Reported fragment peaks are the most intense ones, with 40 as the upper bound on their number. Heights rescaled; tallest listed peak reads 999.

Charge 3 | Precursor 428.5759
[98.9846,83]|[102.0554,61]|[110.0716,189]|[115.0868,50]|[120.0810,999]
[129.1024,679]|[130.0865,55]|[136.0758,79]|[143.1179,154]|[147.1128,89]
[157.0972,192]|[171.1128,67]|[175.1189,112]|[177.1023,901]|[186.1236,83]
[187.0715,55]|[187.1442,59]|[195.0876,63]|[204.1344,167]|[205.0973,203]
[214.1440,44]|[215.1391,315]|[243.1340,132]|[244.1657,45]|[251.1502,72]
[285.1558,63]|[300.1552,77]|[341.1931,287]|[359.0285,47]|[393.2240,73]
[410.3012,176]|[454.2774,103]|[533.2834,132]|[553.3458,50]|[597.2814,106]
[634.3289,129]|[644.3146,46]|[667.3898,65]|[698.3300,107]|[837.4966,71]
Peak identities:
102.0554  imm(E)
110.0716  imm(H)
120.0810  imm(F)
129.1024  y1-H2O
130.0865  y1-NH3
143.1179  int. GL-CO
147.1128  y1
171.1128  int. GL
177.1023  a2
186.1236  y2-H2O
187.0715  int. EG
195.0876  int. HG
204.1344  y2
205.0973  b2
215.1391  int. LE-CO
243.1340  int. LE
251.1502  int. IH
285.1558  int. GLN
300.1552  int. LEG
341.1931  y3
454.2774  y4
553.3458  y5
667.3898  y6
837.4966  y8
Peptide: GFLEGLNVIHGK, firm, 99%
Mods: none | Precursor mass error: +1.9 ppm | Share of listed intensity explained: 77% | Backbone bonds with an ion: 8 of 11 | From protein: Alanine dehydrogenase (ald, A0ABD4KGP8) | Residues: 338-349 | Protein's organism: Vibrio anguillarum | Neutral mass: 1282.706 Da

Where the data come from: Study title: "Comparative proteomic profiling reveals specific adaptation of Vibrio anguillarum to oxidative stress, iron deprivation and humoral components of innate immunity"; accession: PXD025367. The sample under study is from Vibrio anguillarum. Peptides were produced with trypsin as the protease. Instrument: Q Exactive (fragmentation by HCD).